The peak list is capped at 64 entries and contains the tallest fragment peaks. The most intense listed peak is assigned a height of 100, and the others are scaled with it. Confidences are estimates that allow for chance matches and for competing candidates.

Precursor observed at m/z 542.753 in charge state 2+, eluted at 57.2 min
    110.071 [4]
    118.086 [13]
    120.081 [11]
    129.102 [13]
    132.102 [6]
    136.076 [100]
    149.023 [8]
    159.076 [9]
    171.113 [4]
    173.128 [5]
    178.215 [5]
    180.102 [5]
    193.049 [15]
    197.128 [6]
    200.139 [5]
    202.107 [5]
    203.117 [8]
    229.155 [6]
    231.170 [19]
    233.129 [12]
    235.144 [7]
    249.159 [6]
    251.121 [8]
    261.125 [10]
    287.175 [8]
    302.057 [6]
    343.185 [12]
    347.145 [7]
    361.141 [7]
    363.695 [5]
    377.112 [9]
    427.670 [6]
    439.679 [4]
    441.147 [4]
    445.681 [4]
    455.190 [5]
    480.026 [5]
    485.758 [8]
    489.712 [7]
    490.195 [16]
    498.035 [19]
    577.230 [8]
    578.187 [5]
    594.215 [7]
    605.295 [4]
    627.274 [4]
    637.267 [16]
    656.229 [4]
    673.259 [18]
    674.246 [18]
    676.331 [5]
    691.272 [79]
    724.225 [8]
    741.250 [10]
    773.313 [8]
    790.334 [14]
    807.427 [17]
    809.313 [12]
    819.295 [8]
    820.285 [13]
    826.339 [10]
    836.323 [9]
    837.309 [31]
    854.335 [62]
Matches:
#1 IM(+15.99)NDSNYIV, probability 0.99
Modified residues: oxidation on M2; Matched intensity: 55%; Backbone bonds with an ion: 6 of 8; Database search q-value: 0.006; Source protein: Macrophage colony-stimulating factor 1 receptor (CSF1R, P07333); Organism: Homo sapiens; Neutral mass: 1083.491 Da
Fragment ions: imm(Y) 136.08 | b6 691.27 | b7 854.34 | b7-17 837.31 | y2 231.17 | b6-17 674.25 | b6-18 673.26 | b4 490.20 | b7-64 790.33 | y1 118.09 | a2 233.13 | a7 826.34 | b2 261.13 | b7-18 836.32 | M(+15.99)ND internal 377.11 | b5 577.23 | b2-64 197.13 | b6-64 627.27

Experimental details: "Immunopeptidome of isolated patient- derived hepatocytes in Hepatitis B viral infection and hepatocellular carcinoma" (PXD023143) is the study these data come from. This one is from Homo sapiens. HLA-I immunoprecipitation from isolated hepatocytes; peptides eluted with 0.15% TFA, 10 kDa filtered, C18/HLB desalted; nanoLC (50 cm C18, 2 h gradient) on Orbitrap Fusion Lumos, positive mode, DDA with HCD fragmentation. Experimental condition: extract: HLA-I bound peptides (immunoprecipitation). No digest: the peptides were measured without adding a protease. Acquired on Orbitrap Fusion Lumos with HCD.